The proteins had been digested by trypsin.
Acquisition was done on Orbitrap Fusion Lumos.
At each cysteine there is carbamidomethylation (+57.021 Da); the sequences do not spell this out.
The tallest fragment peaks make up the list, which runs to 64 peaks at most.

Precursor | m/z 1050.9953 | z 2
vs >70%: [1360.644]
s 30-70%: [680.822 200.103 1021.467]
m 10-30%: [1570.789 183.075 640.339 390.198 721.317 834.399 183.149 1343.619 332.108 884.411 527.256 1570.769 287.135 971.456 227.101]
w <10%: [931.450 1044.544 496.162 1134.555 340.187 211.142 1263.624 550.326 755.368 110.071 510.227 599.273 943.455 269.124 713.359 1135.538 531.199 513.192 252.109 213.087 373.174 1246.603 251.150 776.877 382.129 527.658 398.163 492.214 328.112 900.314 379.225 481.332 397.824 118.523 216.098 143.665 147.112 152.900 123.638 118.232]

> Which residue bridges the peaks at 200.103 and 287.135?
Gap of 87.032 observed, consistent with residue mass 87.032 for serine (S).

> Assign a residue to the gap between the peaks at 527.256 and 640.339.
They sit 113.083 apart, and that matches leucine or isoleucine (L/I) (residue mass 113.084).

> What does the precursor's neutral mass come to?
2099.976 Da, i.e. (m/z − 1.00728) × 2.

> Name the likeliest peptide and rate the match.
{"AQSEDPLPELHEDLHNEK": "secure"}

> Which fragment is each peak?
  147.112 y_1 +K
  390.198 y_3 +NE
  527.256 y_4 +H
  640.339 y_5 +L
  755.368 y_6 +D
  884.411 y_7 +E
  1021.467 y_8 +H
  1134.555 y_9 +L
  1360.644 y_11 +PE
  680.822 y_11^2+
  1570.789 y_13 +PL
  200.103 b_2 +AQ
  287.135 b_3 +S
  531.199 b_5 +ED
  373.174 y_3-NH3
  510.227 y_4-NH3
  1343.619 y_11-NH3
  834.399 y_14-H2O^2+
  183.075 b_2-NH3
  269.124 b_3-H2O
  398.163 b_4-H2O
  513.192 b_5-H2O
  183.149 PL-CO internal
  211.142 PL internal
  213.087 DP internal
  216.098 QS internal
  227.101 PE internal
  251.150 LH internal
  252.109 HN internal
  332.108 SED internal
  340.187 LPE internal
  550.326 PLPEL internal
  721.317 PELHED internal
  110.071 imm H

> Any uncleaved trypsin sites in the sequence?
None were missed.

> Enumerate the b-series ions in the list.
b2, b3 and b5.

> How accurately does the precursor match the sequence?
The calculated m/z equals 1050.9953; accordingly, the error equals 0.0 ppm.

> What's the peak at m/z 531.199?
At m/z 531.199 the ion is b_5, which denotes the first 5 residues (AQSED), charge 1+.